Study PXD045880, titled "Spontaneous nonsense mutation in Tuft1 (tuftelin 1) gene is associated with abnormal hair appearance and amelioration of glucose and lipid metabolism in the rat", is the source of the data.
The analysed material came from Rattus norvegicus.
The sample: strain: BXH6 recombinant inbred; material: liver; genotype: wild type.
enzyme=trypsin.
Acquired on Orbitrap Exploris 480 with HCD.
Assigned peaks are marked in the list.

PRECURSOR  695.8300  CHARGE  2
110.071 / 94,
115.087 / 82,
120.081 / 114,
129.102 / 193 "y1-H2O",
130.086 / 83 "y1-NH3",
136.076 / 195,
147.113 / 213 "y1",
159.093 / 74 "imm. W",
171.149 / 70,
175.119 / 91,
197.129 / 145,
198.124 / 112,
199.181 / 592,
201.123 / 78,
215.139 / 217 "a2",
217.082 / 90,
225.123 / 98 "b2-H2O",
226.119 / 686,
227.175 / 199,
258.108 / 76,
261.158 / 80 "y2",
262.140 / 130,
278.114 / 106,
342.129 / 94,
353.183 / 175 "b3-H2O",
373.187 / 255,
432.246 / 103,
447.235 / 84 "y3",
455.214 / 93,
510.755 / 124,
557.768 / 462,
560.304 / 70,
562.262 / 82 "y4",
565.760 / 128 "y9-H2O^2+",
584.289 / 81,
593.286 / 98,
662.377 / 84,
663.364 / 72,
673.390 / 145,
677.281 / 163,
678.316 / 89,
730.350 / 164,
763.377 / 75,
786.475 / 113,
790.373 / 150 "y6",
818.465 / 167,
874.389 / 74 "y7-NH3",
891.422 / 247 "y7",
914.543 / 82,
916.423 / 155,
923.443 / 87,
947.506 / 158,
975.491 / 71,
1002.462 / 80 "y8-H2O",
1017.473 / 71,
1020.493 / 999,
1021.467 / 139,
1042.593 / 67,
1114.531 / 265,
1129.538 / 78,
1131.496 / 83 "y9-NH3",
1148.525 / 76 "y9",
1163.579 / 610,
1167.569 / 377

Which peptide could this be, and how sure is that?
ELQETLDDWNK
Confidence in the match: very high

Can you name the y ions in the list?
y1, y2, y3, y4, y6, y7 and y9.

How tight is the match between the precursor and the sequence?
m/z (calc) = 695.8279; error = +3.0 ppm.